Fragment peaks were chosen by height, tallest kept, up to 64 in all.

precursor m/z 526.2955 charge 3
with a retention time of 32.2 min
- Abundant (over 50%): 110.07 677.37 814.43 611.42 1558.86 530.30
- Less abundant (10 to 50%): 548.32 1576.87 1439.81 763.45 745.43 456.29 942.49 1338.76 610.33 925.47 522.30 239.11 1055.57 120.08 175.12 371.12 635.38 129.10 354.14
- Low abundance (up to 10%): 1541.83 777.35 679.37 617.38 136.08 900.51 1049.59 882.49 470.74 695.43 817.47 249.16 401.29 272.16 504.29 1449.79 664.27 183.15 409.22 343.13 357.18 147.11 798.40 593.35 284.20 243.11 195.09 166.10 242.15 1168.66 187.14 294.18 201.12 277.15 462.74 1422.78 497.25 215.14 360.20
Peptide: HTGLLLQHFGINAR
Conf.: 0.99
PTMs: none
Elemental formula: C71H113N23O18
Matched intensity: 60%
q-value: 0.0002
Stretches of unproven order: G3-L4, G10-I11, N12-A13
Assignments: 110.07 = immonium H; 120.08 = immonium F; 175.12 = y1; 239.11 = b2; 242.15 = internal LQ; 272.16 = internal TGL; 284.20 = internal GLL; 360.20 = y3; 409.22 = b4; 504.29 = b5-H2O; 522.30 = b5; 530.30 = y5; 617.38 = b6-H2O; 635.38 = b6; 677.37 = y6; 745.43 = b7-H2O; 763.45 = b7; 814.43 = y7; 882.49 = b8-H2O; 900.51 = b8; 925.47 = y8-NH3; 942.49 = y8; 1055.57 = y9; 1168.66 = y10; 1338.76 = y12; 1422.78 = y13-NH3; 1439.81 = y13; 1576.87 = p

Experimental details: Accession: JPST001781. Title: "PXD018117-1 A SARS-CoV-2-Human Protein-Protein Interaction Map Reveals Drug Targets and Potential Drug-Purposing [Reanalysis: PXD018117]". Enzymatic digestion was performed using trypsin. Source instrument: Q Exactive Plus.